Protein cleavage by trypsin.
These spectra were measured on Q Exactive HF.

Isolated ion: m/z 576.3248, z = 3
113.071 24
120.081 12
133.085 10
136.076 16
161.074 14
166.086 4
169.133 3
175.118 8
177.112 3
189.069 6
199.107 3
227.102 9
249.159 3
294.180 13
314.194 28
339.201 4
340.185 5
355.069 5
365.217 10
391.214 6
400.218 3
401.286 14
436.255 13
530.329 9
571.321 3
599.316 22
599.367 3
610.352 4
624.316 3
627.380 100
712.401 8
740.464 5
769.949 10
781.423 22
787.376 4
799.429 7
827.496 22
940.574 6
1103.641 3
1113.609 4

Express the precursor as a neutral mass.
Mass (neutral) 1725.953 Da, computed as (m/z − 1.00728) × 3.

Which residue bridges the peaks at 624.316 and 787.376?
For a gap of 163.060, the match is tyrosine (Y), with residue mass 163.063.

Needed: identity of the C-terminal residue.
R, that is, arginine.

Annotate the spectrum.
- y1, 175.118
- y3, 401.286
- y4, 530.329
- y5, 627.380
- y5++, 314.194
- y6, 740.464
- y7, 827.496
- y8, 940.574
- y9, 1103.641
- y14++, 769.949
- b2, 189.069
- b7, 624.316
- b8, 787.376
- y5-NH3, 610.352
- a2, 161.074
- int. PE-CO, 199.107
- int. PE, 227.102
- int. PPV, 294.180
- int. PVAA, 339.201
- int. IPE, 340.185
- int. PPVA, 365.217
- int. PPVAA, 436.255
- int. PPVAAY, 599.316
- Imm-Y, 136.076

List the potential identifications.
GMPPVAAYLSIPEIIR 0.99